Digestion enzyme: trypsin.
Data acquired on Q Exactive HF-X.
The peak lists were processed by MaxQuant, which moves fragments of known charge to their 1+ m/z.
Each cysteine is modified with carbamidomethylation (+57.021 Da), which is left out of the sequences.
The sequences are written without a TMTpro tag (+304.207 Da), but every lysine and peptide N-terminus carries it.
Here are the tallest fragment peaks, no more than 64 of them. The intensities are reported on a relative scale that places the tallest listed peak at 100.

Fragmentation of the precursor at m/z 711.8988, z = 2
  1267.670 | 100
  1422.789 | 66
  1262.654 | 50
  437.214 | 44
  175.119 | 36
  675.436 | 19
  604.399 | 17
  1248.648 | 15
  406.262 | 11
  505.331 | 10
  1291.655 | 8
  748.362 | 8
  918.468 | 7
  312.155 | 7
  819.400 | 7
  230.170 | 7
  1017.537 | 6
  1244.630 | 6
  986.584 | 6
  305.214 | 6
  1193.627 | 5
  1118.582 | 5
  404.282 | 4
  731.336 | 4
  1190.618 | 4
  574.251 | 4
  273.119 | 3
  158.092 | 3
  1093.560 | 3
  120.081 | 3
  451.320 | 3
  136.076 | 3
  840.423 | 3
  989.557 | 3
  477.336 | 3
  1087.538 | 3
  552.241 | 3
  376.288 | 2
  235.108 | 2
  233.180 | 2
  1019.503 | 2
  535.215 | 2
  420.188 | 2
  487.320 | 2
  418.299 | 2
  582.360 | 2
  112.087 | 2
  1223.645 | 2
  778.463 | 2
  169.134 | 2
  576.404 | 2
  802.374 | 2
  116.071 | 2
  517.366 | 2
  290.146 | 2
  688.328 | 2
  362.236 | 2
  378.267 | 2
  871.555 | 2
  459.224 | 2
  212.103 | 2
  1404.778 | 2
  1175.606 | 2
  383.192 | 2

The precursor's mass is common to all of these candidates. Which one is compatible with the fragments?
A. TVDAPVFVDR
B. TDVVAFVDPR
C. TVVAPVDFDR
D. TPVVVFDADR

Option: C; peptide: TVVAPVDFDR. The counts of b and y ions that match are 7 for A, 4 for B, 14 for C and 6 for D.

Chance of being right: 0.99
Ions assigned:
1422.789,precursor
437.214,y3
175.119,y1
675.436,b4
604.399,b3
406.262,b1
505.331,b2
748.362,y6
918.468,y8
312.155,PVD internal
819.400,y7
1017.537,y9
986.584,b7
305.214,intact tag
731.336,y6-NH3
574.251,PVDFD internal
273.119,y2-NH3
158.092,y1-NH3
120.081,Imm-F
477.336,a2
552.241,y4
535.215,y4-NH3
420.188,y3-NH3
487.320,b2-H2O
112.087,Imm-R-NH3
576.404,a3
802.374,y7-NH3
290.146,y2
378.267,a1
871.555,b6
459.224,PVDF internal
383.192,APVD internal